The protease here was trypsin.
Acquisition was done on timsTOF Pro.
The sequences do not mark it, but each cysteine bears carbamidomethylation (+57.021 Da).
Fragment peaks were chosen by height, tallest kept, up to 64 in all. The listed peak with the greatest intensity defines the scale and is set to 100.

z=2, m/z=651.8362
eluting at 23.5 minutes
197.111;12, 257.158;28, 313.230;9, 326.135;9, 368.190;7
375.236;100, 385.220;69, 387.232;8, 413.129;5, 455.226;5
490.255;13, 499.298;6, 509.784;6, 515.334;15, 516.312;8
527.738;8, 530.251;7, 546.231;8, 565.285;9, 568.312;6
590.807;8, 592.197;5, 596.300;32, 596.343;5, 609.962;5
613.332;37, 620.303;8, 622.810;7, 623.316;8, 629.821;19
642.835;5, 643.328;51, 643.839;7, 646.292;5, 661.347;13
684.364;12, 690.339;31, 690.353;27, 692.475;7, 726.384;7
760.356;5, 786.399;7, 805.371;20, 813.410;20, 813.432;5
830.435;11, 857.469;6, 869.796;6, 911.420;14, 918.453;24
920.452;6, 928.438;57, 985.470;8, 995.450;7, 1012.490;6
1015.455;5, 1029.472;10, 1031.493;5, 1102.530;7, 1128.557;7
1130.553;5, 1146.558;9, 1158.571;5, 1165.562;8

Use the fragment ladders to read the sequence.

The precursor appears at m/z 651.8362 with charge 2+; its neutral mass is 1301.658 Da.

y series read C-terminus first; origin at water plus a proton (19.018):
y ion 375.236: +356.218 = a gap, not read here
y ion 490.255: +115.019 = D
y ion 690.339: +200.084 = a gap (could be A + E, in either order)
y ion 805.371: +115.032 = D
y ion 918.453: +113.082 = L/I
y ion 1146.558: +228.105 = a gap (could be D + L/I, or E + V, or M + P, or N + N, in either order)
What remains between the final y ion and the whole peptide (MH+)? 156.11 = R

Here is the b series, read from the N-terminus and starting from a proton (1.007):
b ion 385.220: +384.213 = a gap, not read here
b ion 613.332: +228.112 = a gap (could be D + L/I, or E + V, or M + P, in either order)
b ion 684.364: +71.032 = A
b ion 813.410: +129.046 = E
b ion 928.438: +115.028 = D
b ion 1029.472: +101.034 = T
b ion 1128.557: +99.085 = V
Subtract the last b ion from the whole peptide (MH+, less water): 156.10 = R

So far the sequence reads R(228.105 Da)LDAEDTVR, with masses in place of the unread parts. Any L could be I.

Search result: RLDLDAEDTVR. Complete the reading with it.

LD accounts for the 228.105 gap (calc. 228.111).
Total: 1301.658 Da calculated, 1301.658 Da from the precursor.

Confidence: 99%
Annotation:
- 257.16: y2-NH3
- 368.19: b3-NH3
- 375.24: y3
- 385.22: b3
- 490.26: y4
- 596.30: b5-NH3
- 613.33: b5
- 642.84: prec-H2O 2+
- 643.33: prec-NH3 2+
- 684.36: b6
- 690.34: y6
- 805.37: y7
- 813.41: b7
- 911.42: b8-NH3
- 918.45: y8
- 928.44: b8
- 1015.46: y9-H2O
- 1029.47: b9
- 1128.56: b10
- 1146.56: y10